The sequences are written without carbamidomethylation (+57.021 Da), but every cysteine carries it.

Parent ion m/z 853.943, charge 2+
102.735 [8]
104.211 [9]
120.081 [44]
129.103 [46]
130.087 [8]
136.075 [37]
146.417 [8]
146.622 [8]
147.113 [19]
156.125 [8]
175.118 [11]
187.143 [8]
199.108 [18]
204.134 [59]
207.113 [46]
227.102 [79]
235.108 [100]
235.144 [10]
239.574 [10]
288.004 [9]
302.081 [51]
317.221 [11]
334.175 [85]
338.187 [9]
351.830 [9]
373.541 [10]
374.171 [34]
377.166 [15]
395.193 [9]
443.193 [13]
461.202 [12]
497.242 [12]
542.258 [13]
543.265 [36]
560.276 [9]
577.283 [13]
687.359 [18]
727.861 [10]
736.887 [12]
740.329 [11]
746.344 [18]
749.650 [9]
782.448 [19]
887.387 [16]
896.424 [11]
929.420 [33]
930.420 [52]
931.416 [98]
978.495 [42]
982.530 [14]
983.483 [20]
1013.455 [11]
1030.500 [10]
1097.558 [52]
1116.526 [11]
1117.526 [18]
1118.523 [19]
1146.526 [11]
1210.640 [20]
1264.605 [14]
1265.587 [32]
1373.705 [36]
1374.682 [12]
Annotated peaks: 147.113 = y(1) +K, 204.134 = y(2) +G, 317.221 = y(3) +I, 782.448 = y(8), 982.530 = y(10) +EA, 1097.558 = y(11) +D, 1210.640 = y(12) +L, 1373.705 = y(13) +Y, 687.359 = y(13)^2, 736.887 = y(14)^2 +V, 235.108 = b(2) +AY, 334.175 = b(3) +V, 497.242 = b(4) +Y, 129.103 = y(1)-18, 130.087 = y(1)-17, 207.113 = a(2), 136.075 = imm(Y)
Likeliest peptide: AYVYLDEAHSIGAIGK
Estimated probability: 0.99
Molecular formula: C78H119N19O24; Theoretical neutral mass: 1705.8675 Da; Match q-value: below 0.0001; Measured neutral mass: 1705.871 Da; Residues whose order the peaks leave open: A1-Y2, E7-A8, H9-A13

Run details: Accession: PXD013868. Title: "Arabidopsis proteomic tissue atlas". Organism of origin: Arabidopsis thaliana. Sample conditions: strain: Columbia-0; genotype: wild type. The peptides come from proteins digested with trypsin. Spectra were acquired by HCD fragmentation; the instrument was Q Exactive HF.